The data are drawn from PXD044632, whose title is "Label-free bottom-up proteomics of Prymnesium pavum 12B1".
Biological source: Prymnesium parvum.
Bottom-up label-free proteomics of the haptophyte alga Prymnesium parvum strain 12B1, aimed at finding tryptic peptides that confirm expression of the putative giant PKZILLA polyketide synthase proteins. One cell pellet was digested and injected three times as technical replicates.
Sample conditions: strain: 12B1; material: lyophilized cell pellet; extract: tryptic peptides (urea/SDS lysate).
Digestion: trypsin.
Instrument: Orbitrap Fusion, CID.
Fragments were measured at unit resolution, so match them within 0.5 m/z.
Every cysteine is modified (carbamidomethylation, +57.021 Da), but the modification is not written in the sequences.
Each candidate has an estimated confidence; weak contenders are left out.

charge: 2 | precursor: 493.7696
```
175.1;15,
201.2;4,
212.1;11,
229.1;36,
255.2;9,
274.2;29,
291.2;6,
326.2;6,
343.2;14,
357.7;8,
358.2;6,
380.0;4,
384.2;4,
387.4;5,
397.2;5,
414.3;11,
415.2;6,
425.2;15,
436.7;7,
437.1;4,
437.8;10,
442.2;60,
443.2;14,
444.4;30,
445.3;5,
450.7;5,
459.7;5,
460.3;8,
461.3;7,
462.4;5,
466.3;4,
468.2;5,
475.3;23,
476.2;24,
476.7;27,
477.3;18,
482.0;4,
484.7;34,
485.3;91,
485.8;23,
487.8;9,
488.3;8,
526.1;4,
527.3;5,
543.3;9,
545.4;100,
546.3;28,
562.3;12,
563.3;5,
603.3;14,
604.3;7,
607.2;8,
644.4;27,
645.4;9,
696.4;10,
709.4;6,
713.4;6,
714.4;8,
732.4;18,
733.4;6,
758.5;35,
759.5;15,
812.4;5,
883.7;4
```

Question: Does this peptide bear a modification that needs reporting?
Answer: The answer is no.

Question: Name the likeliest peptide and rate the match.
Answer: NNNVTGIVR (confidence 99%)

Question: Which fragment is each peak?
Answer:
y1: 175.1
a2: 201.2
b2-17: 212.1
b2: 229.1
y2: 274.2
b3-17: 326.2
b3: 343.2
y3: 387.4
a4: 414.3
b4-17: 425.2
b4: 442.2
b4+i: 443.2
y4: 444.4
y4+i: 445.3
precursor-18^2: 485.3
y5-18: 527.3
b5: 543.3
y5: 545.4
y5+i: 546.3
y6: 644.4
y6+i: 645.4
b7-17: 696.4
b7: 713.4
y7: 758.5
y7+i: 759.5
b8: 812.4

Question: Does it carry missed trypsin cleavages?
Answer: It has none.